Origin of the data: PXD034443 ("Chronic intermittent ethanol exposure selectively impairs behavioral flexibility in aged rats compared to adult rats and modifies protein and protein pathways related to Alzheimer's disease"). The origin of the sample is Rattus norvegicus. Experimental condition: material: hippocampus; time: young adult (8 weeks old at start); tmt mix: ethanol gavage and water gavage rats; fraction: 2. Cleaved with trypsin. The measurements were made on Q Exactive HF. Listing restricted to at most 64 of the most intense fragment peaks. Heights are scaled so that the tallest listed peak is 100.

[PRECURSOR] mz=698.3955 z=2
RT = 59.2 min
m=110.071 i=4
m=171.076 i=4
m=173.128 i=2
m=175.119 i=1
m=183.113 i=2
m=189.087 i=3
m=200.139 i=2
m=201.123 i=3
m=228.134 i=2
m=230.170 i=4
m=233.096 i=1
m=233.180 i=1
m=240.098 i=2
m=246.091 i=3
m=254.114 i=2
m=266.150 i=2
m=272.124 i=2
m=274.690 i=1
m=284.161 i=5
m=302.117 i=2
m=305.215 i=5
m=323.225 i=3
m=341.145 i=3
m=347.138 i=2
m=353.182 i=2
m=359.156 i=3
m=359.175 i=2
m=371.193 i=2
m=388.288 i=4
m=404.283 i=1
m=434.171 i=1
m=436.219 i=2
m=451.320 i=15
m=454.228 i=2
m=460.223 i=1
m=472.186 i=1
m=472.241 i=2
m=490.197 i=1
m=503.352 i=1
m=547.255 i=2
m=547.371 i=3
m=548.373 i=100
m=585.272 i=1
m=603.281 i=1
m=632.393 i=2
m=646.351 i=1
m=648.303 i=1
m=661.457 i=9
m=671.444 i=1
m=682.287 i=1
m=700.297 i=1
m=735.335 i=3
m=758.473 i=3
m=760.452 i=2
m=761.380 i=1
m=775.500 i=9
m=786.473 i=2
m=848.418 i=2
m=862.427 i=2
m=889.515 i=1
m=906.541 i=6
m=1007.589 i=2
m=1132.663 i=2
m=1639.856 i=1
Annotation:
451.320	y1
548.373	y2
661.457	y3
775.500	y4
906.541	y5
1007.589	y6
201.123	b2
735.335	b7
848.418	b8
758.473	y4-NH3
889.515	y5-NH3
183.113	b2-H2O
284.161	b3-H2O
371.193	b4-H2O
472.241	b5-H2O
603.281	b6-H2O
173.128	a2
171.076	int(ST-H2O)
189.087	int(ST)
200.139	int(NL-CO)
228.134	int(NL)
233.096	int(TM)
246.091	int(MN)
347.138	int(TMN)
359.175	int(MNL)
434.171	int(STMN)
460.223	int(TMNL)
305.215	whole tag
Potential peptides:
1) LSTSTMNLPK[TMTpro]	0.99
Modifications: a TMTpro tag on K10 | Molecular formula: C54[13C]7H107N13[15N]2O19S | Calculated monoisotopic mass: 1394.7764 Da | Mass error: +0.0 ppm | Matched intensity: 73% | Backbone bonds with an ion: 7 of 9 | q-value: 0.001 | Source protein: MAP7 domain-containing protein 2 (Map7d2, D4A4L4) | Protein positions: 203-212 | Order taken from the database: L1-S2, T3-S4